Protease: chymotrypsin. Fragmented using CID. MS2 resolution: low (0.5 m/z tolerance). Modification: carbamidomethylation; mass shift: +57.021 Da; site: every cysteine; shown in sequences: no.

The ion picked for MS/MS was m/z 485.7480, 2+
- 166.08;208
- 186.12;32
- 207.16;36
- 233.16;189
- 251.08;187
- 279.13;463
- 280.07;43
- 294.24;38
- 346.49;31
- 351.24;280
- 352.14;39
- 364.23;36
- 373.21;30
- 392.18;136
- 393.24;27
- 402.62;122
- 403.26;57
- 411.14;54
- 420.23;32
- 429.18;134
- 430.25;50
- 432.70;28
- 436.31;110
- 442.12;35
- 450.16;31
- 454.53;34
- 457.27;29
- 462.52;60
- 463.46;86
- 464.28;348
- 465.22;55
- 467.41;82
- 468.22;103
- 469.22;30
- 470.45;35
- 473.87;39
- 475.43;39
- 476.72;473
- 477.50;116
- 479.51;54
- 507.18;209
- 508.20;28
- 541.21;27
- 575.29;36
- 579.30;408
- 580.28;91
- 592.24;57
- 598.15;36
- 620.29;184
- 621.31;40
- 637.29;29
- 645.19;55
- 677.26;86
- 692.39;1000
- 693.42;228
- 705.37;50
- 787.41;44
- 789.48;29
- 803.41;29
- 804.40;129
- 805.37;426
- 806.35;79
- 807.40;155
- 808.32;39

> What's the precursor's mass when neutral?
Neutral mass: 969.481 Da; formula: (m/z − 1.00728) × 2.

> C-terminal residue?
Phenylalanine (F).

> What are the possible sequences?
YDLDLGKF
Confidence: near certain
Not ruled out: none

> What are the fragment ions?
y1 166.08, a2 251.08, b2 279.13, y2 294.24, y3 351.24, y3 isotope 352.14, a3 364.23, b3 392.18, b3 isotope 393.24, y4 464.28, y4 isotope 465.22, prec-H2O++ 476.72, b4 507.18, b4 isotope 508.20, y5 579.30, y5 isotope 580.28, b5 620.29, b5 isotope 621.31, b6 677.26, y6 692.39, y6 isotope 693.42, b7-H2O 787.41, y7-H2O 789.48, b7 805.37, b7 isotope 806.35, y7 807.40, y7 isotope 808.32